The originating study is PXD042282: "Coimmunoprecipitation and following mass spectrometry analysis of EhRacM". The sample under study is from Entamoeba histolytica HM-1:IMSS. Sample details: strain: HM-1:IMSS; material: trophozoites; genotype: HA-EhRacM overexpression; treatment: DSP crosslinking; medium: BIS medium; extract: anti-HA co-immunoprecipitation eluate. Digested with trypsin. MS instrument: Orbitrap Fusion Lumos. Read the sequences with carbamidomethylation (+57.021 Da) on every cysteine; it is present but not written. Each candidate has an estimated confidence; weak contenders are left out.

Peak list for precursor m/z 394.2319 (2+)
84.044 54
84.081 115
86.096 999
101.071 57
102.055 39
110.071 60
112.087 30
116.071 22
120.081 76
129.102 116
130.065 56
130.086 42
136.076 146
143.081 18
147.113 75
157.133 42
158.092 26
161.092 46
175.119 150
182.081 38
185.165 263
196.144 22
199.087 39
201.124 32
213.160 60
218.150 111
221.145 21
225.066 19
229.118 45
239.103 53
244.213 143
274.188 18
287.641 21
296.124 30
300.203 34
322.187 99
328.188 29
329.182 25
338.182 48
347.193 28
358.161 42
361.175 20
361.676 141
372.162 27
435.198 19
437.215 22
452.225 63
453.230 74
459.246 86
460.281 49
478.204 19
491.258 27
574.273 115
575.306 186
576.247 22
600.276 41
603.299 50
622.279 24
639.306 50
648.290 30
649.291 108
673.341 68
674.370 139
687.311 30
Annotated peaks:
mz,ion
147.113,y1 +K
218.150,y2 +A
347.193,y3 +E
460.281,y4 +L
575.306,y5 +D
674.370,y6 +V
213.160,b2 +IV
328.188,b3 +D
129.102,y1-H2O
130.086,y1-NH3
201.124,y2-NH3
329.182,y3-H2O
185.165,a2
229.118,internal-DL
358.161,internal-DLE
84.044,immonium E-H2O
84.081,immonium K-NH3
86.096,immonium L/I
102.055,immonium E
Rank 1: IVDLEAK
Match confidence: 0.99
Close rivals: none close
Theoretical neutral mass: 786.4487 Da
Error: +0.7 ppm
Share of listed intensity explained: 51%
Backbone bonds with an ion: 6 of 6
Taxon: Entamoeba histolytica
Observed mass: 786.449 Da
Residues whose order the peaks leave open: none